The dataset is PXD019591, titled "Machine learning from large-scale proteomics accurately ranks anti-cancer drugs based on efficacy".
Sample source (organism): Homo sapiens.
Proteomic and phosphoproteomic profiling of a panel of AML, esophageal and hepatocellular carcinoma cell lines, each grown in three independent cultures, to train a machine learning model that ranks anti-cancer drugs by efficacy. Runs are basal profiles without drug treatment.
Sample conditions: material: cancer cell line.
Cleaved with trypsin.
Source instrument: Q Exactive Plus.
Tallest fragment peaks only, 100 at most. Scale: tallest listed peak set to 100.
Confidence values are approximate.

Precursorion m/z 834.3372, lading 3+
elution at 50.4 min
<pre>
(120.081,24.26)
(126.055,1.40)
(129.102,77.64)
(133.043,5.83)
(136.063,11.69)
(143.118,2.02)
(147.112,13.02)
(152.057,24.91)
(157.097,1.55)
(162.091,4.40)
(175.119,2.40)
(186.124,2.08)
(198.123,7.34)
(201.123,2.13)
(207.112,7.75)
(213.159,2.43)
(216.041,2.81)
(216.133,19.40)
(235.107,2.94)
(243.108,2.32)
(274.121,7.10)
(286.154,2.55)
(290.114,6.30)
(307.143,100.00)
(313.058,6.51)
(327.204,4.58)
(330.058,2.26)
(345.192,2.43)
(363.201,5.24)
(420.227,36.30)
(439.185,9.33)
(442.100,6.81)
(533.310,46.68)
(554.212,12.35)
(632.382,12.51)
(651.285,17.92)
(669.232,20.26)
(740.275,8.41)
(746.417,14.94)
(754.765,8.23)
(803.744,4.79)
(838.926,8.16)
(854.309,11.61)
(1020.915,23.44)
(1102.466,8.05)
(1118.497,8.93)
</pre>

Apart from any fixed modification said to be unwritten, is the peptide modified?
Yes. What should be reported: phosphorylation on S12, phosphorylation on Y13 and carbamidomethylation on C19.

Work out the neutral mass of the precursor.
2499.990 Da, where the mass equals 3 times (m/z − 1.00728).

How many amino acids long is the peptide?
Its length is 20 residues.

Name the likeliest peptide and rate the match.
FSKPPEDDDANS(ph)Y(ph)ENVLIC(cam)K - high, 99%

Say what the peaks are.
120.081 (imm F); 129.102 (y1-H2O); 133.043 (imm C(cam)); 147.112 (y1); 198.123 (internal SK-H2O); 207.112 (a2); 213.159 (internal VL); 216.041 (imm Y(ph)); 216.133 (internal SK); 235.107 (b2); 274.121 (internal IC(cam)); 290.114 (y2-NH3); 307.143 (y2); 327.204 (internal NVL); 345.192 (b3-H2O); 363.201 (b3); 420.227 (y3); 439.185 (internal PPED); 533.310 (y4); 554.212 (internal PPEDD); 632.382 (y5); 651.285 (y10-H3PO4(2+)); 669.232 (internal PPEDDD); 746.417 (y6); 1020.915 (y17-H3PO4(2+)); 1102.466 (b10); 1118.497 (y8)

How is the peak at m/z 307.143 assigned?
The ion y2 gives the peak at m/z 307.143; it corresponds to the last 2 residues (CK), charge 1+.

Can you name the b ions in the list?
b2, b3 and b10.

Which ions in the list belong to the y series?
y1, y2, y3, y4, y5, y6 and y8.

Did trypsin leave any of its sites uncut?
It has none.